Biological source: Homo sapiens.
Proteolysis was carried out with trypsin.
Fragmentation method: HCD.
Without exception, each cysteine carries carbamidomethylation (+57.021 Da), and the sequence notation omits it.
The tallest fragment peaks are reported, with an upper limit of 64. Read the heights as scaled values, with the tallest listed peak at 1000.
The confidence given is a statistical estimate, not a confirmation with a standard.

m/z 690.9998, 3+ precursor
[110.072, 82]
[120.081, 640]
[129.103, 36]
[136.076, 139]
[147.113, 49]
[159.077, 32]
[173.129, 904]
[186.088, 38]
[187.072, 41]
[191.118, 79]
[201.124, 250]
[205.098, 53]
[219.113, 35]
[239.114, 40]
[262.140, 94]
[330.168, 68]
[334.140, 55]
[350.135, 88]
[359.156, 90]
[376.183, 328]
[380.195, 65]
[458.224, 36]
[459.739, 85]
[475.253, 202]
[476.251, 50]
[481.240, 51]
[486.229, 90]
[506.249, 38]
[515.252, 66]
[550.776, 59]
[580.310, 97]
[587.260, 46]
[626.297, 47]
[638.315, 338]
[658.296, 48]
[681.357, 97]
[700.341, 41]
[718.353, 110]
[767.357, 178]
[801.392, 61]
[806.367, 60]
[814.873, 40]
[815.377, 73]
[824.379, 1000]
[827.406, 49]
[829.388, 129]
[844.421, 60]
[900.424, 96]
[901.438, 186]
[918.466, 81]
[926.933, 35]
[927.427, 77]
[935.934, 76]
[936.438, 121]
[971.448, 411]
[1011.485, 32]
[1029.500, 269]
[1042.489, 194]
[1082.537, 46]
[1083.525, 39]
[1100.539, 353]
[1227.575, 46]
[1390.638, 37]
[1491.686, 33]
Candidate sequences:
1) SIEIHTYGQAFGEYVNDK (0.99)
Molecular formula: C93H135N23O31
Explained intensity: 90%
Backbone bonds with an ion: 16 of 17
Species: Homo sapiens
Residues the ladder does not order: S1-I2
Fragment assignments: immonium H (110.07), immonium F (120.08), y1-18 (129.10), immonium Y (136.08), y1 (147.11), int(GE-28) (159.08), a2 (173.13), int(GQ) (186.09), int(GE) (187.07), int(AF-28) (191.12), b2 (201.12), int(FG) (205.10), int(AF) (219.11), int(HT) (239.11), y2 (262.14), b3 (330.17), int(FGE) (334.14), int(GEY) (350.14), y3-17 (359.16), y3 (376.18), int(EIH) (380.20), y4-17 (458.22), y4 (475.25), int(EIHT) (481.24), y8^2+ (486.23), b9-18^2+ (506.25), b9^2+ (515.25), b10^2+ (550.78), b5 (580.31), y5 (638.32), b6 (681.36), y6 (767.36), y7-18 (806.37), y14^2+ (814.87), y14^2+ 13C (815.38), y7 (824.38), b7 (844.42), b8 (901.44), y16-18^2+ (926.93), y16-17^2+ (927.43), y16^2+ (935.93), y16^2+ 13C (936.44), y8 (971.45), b9-18 (1011.49), b9 (1029.50), y9 (1042.49), b10-18 (1082.54), b10 (1100.54), y11 (1227.58), y12 (1390.64), y13 (1491.69)